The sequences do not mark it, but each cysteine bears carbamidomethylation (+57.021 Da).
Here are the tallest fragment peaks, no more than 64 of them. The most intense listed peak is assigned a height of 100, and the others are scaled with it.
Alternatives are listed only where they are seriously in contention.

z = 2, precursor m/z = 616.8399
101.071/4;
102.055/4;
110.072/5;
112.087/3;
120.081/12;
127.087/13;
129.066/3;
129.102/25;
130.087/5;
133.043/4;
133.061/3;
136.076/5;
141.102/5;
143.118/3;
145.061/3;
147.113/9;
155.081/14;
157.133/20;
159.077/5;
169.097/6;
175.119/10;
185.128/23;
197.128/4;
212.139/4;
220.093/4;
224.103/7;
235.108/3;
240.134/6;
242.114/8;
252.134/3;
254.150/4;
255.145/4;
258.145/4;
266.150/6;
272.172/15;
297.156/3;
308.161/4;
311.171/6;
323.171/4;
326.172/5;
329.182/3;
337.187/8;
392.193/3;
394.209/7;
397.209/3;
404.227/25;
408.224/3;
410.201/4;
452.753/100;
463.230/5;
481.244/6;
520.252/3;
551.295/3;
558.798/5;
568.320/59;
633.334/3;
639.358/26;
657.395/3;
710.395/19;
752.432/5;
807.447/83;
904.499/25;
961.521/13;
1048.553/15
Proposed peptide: LASGPPAAPAQPR
Conf.: secure
Also possible: none
Modified residues: none
Calculated monoisotopic mass: 1231.6673 Da
Mass error: -1.7 ppm
Peaks accounted for: 101.071: imm(Q), 112.087: imm(R-NH3), 127.087: GP-CO internal, 141.102: PA-CO internal, 145.061: SG internal, 155.081: GP internal, 157.133: a2, 159.077: AS internal, 169.097: PA internal, 175.119: y1, 185.128: b2, 224.103: SGP-H2O internal, 240.134: PAA internal, 242.114: SGP internal, 252.134: GPP internal, 254.150: b3-H2O, 255.145: y2-NH3, 266.150: PPA internal, 272.172: y2, 297.156: PAQ internal, 311.171: b4-H2O, 323.171: GPPA internal, 329.182: b4, 337.187: PPAA internal, 394.209: PAQP internal, 404.227: y8^2, 408.224: b5-H2O, 452.753: y9^2, 551.295: y5-NH3, 568.320: y5, 639.358: y6, 710.395: y7, 807.447: y8, 904.499: y9, 1048.553: y11

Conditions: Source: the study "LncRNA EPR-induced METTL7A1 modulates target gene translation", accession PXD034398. Taxonomy: Mus musculus. The peptides result from digestion with trypsin. Note that the instrument was Q Exactive.